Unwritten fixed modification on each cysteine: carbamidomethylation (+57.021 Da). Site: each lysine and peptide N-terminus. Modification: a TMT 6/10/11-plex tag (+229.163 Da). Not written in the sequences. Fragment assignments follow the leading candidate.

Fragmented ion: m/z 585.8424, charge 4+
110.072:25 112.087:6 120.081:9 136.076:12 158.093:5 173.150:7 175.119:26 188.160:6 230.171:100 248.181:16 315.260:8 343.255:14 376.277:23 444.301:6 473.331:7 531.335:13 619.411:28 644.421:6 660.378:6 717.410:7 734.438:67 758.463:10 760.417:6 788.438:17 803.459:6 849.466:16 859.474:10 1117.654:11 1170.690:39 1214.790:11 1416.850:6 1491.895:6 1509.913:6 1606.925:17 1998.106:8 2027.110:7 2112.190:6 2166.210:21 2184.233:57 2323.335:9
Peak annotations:
ion	m/z
y1 +R	175.12
y3 +KS	619.41
y4 +D	734.44
y5 +N[Deamidated]	849.47
y13	1998.11
b1 +L	343.26
b2 +T	444.30
b3 +S	531.34
b4 +L	644.42
b5 +N	758.46
b7 +VK	1214.79
b9 +YN	1491.90
b10 +N[Deamidated]	1606.93
y1-NH3	158.09
y4-NH3	717.41
a1	315.26
imm(R-NH3)	112.09
imm(Y)	136.08
tag ion	230.17
Suggested sequence: LTSLNVKYNN[Deamidated]DKSR
Posterior probability: 99%
PTMs: deamidation on N10; Formula: C94[13C]12H177N24[15N]3O31; Error: -0.5 ppm; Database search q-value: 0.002; Observed mass: 2339.340 Da; Residues whose order the peaks leave open: V6-K7, Y8-N9, K12-S13

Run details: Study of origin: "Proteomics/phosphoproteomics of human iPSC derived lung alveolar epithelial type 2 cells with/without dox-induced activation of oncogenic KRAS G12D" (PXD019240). The biological material was derived from Homo sapiens. The sample: strain: iPSC line with NKX2-1 GFP and SFTPC tdTomato reporters; material: iPSC-derived alveolar epithelial type 2 cells; genotype: doxycycline-inducible KRAS G12D in AAVS1; extract: whole proteome; tmt mix: doxycycline vs vehicle. Proteins were digested with trypsin. The spectra were recorded on Q Exactive HF-X. Fragments with a clear isotope pattern were recalculated as singly charged ions.